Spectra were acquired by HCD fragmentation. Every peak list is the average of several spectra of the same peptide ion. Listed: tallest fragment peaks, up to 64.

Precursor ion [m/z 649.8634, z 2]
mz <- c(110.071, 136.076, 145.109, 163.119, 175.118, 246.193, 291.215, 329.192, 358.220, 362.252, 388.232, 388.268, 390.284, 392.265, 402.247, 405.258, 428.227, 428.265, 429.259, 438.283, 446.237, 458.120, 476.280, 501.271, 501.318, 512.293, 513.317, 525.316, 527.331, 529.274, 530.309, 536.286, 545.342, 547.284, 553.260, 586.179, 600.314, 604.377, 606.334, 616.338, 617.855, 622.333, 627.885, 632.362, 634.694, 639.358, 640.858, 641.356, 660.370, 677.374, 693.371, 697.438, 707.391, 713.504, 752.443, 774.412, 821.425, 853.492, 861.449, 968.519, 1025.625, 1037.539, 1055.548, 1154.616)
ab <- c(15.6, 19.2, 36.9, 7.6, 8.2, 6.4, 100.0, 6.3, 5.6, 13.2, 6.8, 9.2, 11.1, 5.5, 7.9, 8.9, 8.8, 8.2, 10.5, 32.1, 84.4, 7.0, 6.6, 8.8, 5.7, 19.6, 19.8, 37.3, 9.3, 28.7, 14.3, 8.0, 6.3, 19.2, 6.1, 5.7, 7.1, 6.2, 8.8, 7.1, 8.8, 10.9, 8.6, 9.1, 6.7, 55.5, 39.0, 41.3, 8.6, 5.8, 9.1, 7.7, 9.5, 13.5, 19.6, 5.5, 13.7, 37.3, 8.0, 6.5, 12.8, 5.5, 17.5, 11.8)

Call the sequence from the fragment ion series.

In neutral form, the 2+ precursor at m/z 649.8634 has a mass of 1297.712 Da.

Series: y; read from: C-terminus; start: water plus a proton (19.018):
y1 291.215: +272.197 = K(+144.10)
y2 438.283: +147.068 = F
y3 525.316: +87.033 = S
y4 639.358: +114.042 = N
y5 752.443: +113.085 = L/I
y6 853.492: +101.049 = T
y7 968.519: +115.027 = D
y8 1055.548: +87.029 = S
Gap from the last y ion to MH+: 243.17 = V with the terminal +144.10

b series from the N-terminal end, starting value H+ (1.007):
b 446.237: +445.230 = a gap, not read here
b 547.284: +101.047 = T
b 660.370: +113.086 = L/I
b 774.412: +114.042 = N
b 861.449: +87.037 = S
Taking water and the last b ion from MH+ leaves 419.26 = tentatively F + K(+144.10), order unknown

So the match is [iTRAQ4plex]-VSDTINSFK[iTRAQ4plex], and its mass works out to 1297.712 Da. The masses do not tell L from I, so that choice is not read from the ladders.

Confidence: 0.99
What each peak is: 145.109 whole tag; 291.215 y(1)+; 428.227 b(3)-H2O+; 438.283 y(2)+; 446.237 b(3)+; 525.316 y(3)+; 529.274 b(4)-H2O+; 547.284 b(4)+; 622.333 y(4)-NH3+; 639.358 y(4)+; 640.858 precursor-H2O++; 641.356 precursor-NH3++; 660.370 b(5)+; 752.443 y(5)+; 774.412 b(6)+; 853.492 y(6)+; 861.449 b(7)+; 968.519 y(7)+; 1037.539 y(8)-H2O+; 1055.548 y(8)+